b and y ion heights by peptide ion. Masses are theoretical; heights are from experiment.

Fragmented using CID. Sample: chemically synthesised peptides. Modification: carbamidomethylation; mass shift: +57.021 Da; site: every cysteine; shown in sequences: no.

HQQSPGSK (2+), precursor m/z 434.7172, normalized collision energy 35
147.113	9	y1
234.145	4	y2
238.129	2	y5^2
241.111	3	b4^2
266.125	65	b2
291.166	4	y3
302.158	6	y6^2
318.148	4	b6^2
361.664	5	b7^2
366.188	12	y7^2
475.251	18	y5
481.215	32	b4
578.268	6	b5
603.310	100	y6
635.290	7	b6
722.322	21	b7
731.368	72	y7

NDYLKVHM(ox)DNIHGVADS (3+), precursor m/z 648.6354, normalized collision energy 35
221.077	4	y2
230.077	9	b2
292.114	5	y3
293.135	1	y6^2
367.198	1	b6^2
391.182	2	y4
393.140	24	b3
435.727	6	b7^2
448.204	4	y5
464.212	4	y9^2
506.225	6	b4
509.245	8	b8^2
537.730	6	y10^2
566.758	29	b9^2
585.263	11	y6
606.259	10	y11^2
623.780	6	b10^2
634.320	6	b5
655.793	2	y12^2
680.322	4	b11^2
698.347	4	y7
719.841	25	y13^2
733.388	5	b6
748.851	48	b12^2
776.383	58	y14^2
777.362	25	b13^2
812.390	10	y8
826.896	70	b14^2
857.914	100	y15^2
862.415	43	b15^2
870.447	6	b7
915.428	15	y16^2
919.928	49	b16^2
927.417	6	y9
1017.482	1	b8
1074.452	5	y10
1132.509	1	b9
1211.511	1	y11
1246.552	1	b10
1310.579	1	y12
1359.636	1	b11

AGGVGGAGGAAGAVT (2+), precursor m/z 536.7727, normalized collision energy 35
186.087	2	b3
219.134	13	y2
285.156	8	b4
290.171	2	y3
342.177	4	b5
347.193	10	y4
399.199	4	b6
418.230	14	y5
470.236	17	b7
489.267	3	y6
527.257	7	b8
546.288	3	y7
584.279	2	b9
603.310	20	y8
655.316	16	b10
674.347	4	y9
726.353	23	b11
731.368	8	y10
783.374	6	b12
788.390	21	y11
854.411	100	b13
887.458	1	y12
944.480	1	y13
953.480	99	b14
1001.501	1	y14

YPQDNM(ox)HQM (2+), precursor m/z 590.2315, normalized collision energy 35
261.123	18	b2
278.117	17	y2
338.631	1	y5^2
389.182	5	b3
396.144	1	y6^2
415.176	9	y3
451.677	34	b7^2
460.173	29	y7^2
504.209	17	b4
508.700	98	y8^2
515.706	100	b8^2
562.211	8	y4
618.252	1	b5
676.254	13	y5
765.287	4	b6
791.281	16	y6
902.346	39	b7
919.340	14	y7
1016.392	3	y8
1030.405	1	b8

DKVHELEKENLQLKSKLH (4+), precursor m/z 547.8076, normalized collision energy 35
156.077	13	y1
162.101	1	y4^3
172.102	1	b3^2
199.132	2	y3^2
241.466	1	b6^3
242.494	3	y6^3
242.648	3	y4^2
244.129	17	b2
269.161	6	y2
284.480	4	b7^3
285.180	2	y7^3
305.153	3	b5^2
327.178	2	b8^3
343.198	7	b3
361.695	3	b6^2
363.237	6	y6^2
370.193	2	b9^3
397.256	4	y3
403.903	3	y10^3
408.207	2	b10^3
426.217	9	b7^2
427.266	7	y7^2
446.602	8	y11^3
480.257	16	b4
484.288	29	y4
488.588	8	b12^3
489.616	6	y12^3
490.264	15	b8^2
526.282	23	b13^3
527.310	43	y13^3
540.830	1	y9^2
554.785	3	b9^2
568.981	4	b14^3
570.325	13	y14^3
605.351	17	y10^2
609.299	12	b5
611.807	3	b10^2
612.383	16	y5
616.011	100	y15^3
640.690	18	b16^3
668.349	9	b11^2
669.399	17	y11^2
678.385	16	b17^3
691.732	5	y17^3
722.383	8	b6
725.467	17	y6
732.378	9	b12^2
733.920	11	y12^2
788.920	5	b13^2
790.462	13	y13^2
851.426	7	b7
853.525	5	y7
854.983	29	y14^2
896.484	4	b15^2
923.513	2	y15^2
960.531	1	b16^2
966.609	1	y8
973.047	1	y16^2
979.521	1	b8
1080.652	1	y9
1108.563	1	b9
1209.695	1	y10
1222.606	1	b10
1335.690	1	b11
1337.790	1	y11
1466.833	1	y12
1576.833	1	b13